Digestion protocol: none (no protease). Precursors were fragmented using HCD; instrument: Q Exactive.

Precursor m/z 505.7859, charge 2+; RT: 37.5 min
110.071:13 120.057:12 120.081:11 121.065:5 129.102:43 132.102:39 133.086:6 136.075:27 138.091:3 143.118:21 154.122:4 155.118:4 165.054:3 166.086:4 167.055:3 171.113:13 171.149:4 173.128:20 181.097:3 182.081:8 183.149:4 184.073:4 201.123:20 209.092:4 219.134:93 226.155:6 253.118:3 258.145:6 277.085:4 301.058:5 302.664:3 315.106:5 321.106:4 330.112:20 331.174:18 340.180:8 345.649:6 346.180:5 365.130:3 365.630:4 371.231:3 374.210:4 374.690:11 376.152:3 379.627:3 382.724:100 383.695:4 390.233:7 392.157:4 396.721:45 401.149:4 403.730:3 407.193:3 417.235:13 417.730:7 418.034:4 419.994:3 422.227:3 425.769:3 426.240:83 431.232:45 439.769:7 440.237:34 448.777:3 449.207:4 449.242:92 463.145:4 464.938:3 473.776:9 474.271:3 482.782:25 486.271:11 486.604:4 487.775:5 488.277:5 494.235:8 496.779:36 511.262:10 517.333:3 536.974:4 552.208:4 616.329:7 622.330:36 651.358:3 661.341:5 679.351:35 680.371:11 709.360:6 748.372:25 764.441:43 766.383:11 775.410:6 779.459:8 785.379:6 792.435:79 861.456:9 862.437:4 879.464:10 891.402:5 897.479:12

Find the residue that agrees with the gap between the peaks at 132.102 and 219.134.
The match is serine (S): gap 87.032, residue mass 87.032.

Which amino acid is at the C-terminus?
L/I, that is, leucine or isoleucine.

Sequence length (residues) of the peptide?
A total of 9 residues.

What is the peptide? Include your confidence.
[Gln->pyro-Glu]-QPREKGLSL
ID confidence: almost certain, 99%

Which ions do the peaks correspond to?
219.134 is y2+ | 792.435 is b7+ | 396.721 is b7++ | 431.232 is b8-H2O++ | 764.441 is a7+ | 132.102 is y1+ | 496.779 is p-H2O++ | 622.330 is b5+ | 679.351 is b6+ | 440.237 is b8++ | 201.123 is y2-H2O+ | 331.174 is b6-H2O++ | 879.464 is b8+ | 861.456 is b8-H2O+ | 340.180 is b6++ | 494.235 is b4+ | 258.145 is internal GLS | 775.410 is b7-NH3+ | 661.341 is b6-H2O+ | 209.092 is b2+ | 862.437 is b8-NH3+ | 302.664 is b5-H2O++ | 517.333 is y5+ | 651.358 is a6+ | 371.231 is y4-H2O+ | 181.097 is a2+

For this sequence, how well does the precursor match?
Theoretical m/z = 505.7851, thus error = +1.6 ppm.

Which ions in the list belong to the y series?
y1, y2 and y5.

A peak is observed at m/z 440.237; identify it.
The ion at m/z 440.237 is b8++, corresponding to the first 8 residues (QPREKGLS), charge 2+.

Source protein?
Cyclin-G2 (CCNG2, Q16589), residues 32 to 40.